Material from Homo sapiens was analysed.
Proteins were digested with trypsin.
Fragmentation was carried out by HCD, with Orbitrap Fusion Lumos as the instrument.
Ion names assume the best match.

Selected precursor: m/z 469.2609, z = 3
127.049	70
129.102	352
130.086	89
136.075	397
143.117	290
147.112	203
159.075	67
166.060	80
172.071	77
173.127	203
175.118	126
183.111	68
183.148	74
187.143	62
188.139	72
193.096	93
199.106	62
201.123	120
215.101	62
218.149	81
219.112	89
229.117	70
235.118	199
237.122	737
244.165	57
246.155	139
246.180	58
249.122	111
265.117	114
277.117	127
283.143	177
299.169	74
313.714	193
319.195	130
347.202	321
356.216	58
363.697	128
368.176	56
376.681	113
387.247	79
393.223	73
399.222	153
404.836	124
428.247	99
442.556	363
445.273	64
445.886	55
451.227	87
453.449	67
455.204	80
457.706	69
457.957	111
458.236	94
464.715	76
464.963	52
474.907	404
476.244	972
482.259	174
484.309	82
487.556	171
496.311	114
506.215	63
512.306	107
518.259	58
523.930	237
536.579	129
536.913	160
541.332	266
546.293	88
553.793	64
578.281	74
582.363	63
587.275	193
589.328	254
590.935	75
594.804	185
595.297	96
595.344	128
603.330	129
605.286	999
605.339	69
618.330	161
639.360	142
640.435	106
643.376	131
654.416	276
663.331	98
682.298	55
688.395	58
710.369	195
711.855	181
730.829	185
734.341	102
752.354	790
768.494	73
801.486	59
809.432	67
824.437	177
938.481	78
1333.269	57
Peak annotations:
- 143.12: a1
- 175.12: y1
- 246.16: y2
- 319.20: b5-NH3++
- 347.20: y3
- 356.22: ELI internal
- 376.68: y6++
- 428.25: b3
- 458.24: y4-H2O
- 476.24: y4
- 484.31: KELI internal
- 541.33: b4
- 587.28: y5-H2O
- 605.29: y5
- 618.33: y10++
- 654.42: b5
- 734.34: y6-H2O
- 752.35: y6
- 801.49: b6
First choice: (+57.02)-LKELIFEETAR, 85%
Formula: C63H104N16O20
Explained intensity: 34%
Backbone bonds with an ion: 9 of 10
Organism: Homo sapiens
Residues the ladder does not order: K2-E3